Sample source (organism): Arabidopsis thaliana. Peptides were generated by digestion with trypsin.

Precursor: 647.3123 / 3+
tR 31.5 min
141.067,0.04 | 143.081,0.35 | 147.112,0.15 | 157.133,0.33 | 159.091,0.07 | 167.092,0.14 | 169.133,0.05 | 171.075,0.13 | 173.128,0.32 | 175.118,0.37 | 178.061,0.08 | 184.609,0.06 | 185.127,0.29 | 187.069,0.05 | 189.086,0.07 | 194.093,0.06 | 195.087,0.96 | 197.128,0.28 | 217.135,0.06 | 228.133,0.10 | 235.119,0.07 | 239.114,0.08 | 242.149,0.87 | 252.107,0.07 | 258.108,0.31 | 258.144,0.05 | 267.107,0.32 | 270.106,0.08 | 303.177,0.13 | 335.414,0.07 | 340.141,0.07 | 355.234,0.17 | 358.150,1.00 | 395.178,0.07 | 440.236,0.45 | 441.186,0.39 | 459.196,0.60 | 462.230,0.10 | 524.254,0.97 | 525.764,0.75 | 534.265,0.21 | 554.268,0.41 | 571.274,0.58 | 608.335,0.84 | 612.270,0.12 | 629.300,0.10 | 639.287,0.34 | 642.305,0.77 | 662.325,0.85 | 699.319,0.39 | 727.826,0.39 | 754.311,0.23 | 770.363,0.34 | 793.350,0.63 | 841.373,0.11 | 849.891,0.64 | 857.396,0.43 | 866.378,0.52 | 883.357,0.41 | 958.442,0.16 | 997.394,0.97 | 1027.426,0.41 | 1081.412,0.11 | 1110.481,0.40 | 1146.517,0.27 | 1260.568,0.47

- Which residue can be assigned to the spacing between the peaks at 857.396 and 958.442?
  That is a gap of 101.046, so it matches threonine (T) (residue mass 101.048).

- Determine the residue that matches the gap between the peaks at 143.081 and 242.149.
  The step is 99.068; valine (V) has residue mass 99.068 and matches it.

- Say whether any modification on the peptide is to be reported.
  No.

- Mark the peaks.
  175.12 [y1 +R], 303.18 [y2 +Q], 440.24 [y3 +H], 571.27 [y4 +M], 642.31 [y5 +A], 770.36 [y6 +Q], 857.40 [y7 +S], 958.44 [y8 +T], 1146.52 [y10 +TS], 1260.57 [y11 +N], 699.32 [y12(2+) +H], 727.83 [y13(2+) +G], 793.35 [y14(2+) +M], 849.89 [y15(2+) +L], 143.08 [b2 +AA], 242.15 [b3 +V], 355.23 [b4 +L], 841.37 [y15-NH3(2+)], 340.14 [internal-AMH]

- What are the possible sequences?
  AAVLMGHNTSTSQAMHQR
Certainty: high

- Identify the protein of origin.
  AT-hook motif nuclear-localized protein 13 (AHL13, Q940I0), residues 53 to 70 (shared; other genes: 1).

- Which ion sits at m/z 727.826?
  The m/z 727.826 peak is y13(2+), meaning the last 13 residues (GHNTSTSQAMHQR), charge 2+.

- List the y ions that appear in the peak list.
  y1, y2, y3, y4, y5, y6, y7, y8, y10, y11, y12, y13, y14 and y15.

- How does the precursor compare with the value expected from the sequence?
  Referenced to the computed m/z of 647.3124, the error is -0.1 ppm.